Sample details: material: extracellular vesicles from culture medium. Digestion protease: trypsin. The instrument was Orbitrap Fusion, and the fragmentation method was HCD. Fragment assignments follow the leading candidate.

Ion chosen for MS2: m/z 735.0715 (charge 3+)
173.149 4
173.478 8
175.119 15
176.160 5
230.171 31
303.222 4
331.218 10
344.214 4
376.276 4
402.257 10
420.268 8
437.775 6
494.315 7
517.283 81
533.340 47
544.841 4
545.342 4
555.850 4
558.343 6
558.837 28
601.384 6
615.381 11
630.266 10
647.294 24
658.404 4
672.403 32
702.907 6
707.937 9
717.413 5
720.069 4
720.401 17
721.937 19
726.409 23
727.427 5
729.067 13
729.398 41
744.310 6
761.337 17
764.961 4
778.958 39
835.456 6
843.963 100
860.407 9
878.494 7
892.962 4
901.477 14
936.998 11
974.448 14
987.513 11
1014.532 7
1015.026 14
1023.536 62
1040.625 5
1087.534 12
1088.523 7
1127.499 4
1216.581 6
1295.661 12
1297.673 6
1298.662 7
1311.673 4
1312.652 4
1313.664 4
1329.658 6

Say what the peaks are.
y1 at 175.12, y5 at 647.29, y6 at 761.34, y7 at 860.41, y8 at 974.45, y9 at 1087.53, y10 at 1216.58, y11 at 1329.66, y12^2 at 843.96, y13^2 at 901.48, y14^2 at 937.00, b1 at 331.22, b2 at 402.26, b3 at 517.28, b4^2 at 437.78, b5^2 at 494.32, b6^2 at 558.84, b7^2 at 615.38, b8^2 at 672.40, b9^2 at 721.94, b10^2 at 778.96, y5-NH3 at 630.27, y6-NH3 at 744.31, y12-NH3^2 at 835.46, y13-NH3^2 at 892.96, a1 at 303.22, p-H2O^3 at 729.07, p-NH3^3 at 729.40, cleaved tag at 230.17

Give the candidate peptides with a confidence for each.
[TMT6plex]-TAN[Deamidated]K[TMT6plex]LEINVNPTC[Carbamidomethyl]NR
Assignment confidence: 0.99
Other contenders: none close

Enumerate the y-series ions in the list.
y1, y5, y6, y7, y8, y9, y10, y11, y12, y13 and y14.